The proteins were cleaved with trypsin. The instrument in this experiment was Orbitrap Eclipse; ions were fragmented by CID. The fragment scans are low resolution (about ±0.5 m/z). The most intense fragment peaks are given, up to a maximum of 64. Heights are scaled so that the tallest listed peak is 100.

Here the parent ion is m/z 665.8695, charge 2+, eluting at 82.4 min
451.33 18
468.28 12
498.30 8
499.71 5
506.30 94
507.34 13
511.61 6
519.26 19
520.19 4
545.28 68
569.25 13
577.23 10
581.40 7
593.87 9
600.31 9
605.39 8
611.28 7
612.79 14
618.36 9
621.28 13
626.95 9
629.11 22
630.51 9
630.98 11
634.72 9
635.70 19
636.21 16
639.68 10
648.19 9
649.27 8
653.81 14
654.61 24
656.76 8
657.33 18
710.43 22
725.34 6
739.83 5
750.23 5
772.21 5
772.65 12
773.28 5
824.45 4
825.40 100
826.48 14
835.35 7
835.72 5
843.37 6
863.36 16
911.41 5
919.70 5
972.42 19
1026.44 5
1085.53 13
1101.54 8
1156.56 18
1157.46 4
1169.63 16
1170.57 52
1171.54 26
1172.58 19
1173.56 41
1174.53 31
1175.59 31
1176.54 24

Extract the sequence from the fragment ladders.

The precursor sits at m/z 665.8695 with charge 2+, so the neutral mass is 1329.724 Da.

Here is the y series, read from the C-terminus and starting from water plus a proton (19.018):
y(n) 506.30: +487.28 = a stretch of undetermined residues
y(n) 621.28: +114.98 = D
y(n) 750.23: +128.95 = E
y(n) 863.36: +113.13 = L/I
Intact peptide (MH+) less the final y ion: 467.37 = Y with the terminal +304.21

b series, read from the N-terminus, starting from a proton (1.007):
b1 468.28: +467.27 = Y with the terminal +304.21
b2 581.40: +113.12 = L/I
b3 710.43: +129.03 = E
b4 825.40: +114.97 = D
b5 972.42: +147.02 = F
b6 1085.53: +113.11 = L/I
b7 1156.56: +71.03 = A
Gap from the last b ion to MH+ - H2O: 156.16 = R

Record: peptide [TMTpro]-YLEDFIAR, matched; mass 1329.725 Da, calculated. Telling L from I takes more than these masses.

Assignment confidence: secure, 99%
Explained peaks:
468.28 b1
506.30 y4
507.34 y4 M+1
581.40 b2
621.28 y5
656.76 precursor-H2O²⁺
710.43 b3
750.23 y6
825.40 b4
826.48 b4 M+1
863.36 y7
972.42 b5
1085.53 b6
1156.56 b7
1157.46 b7 M+1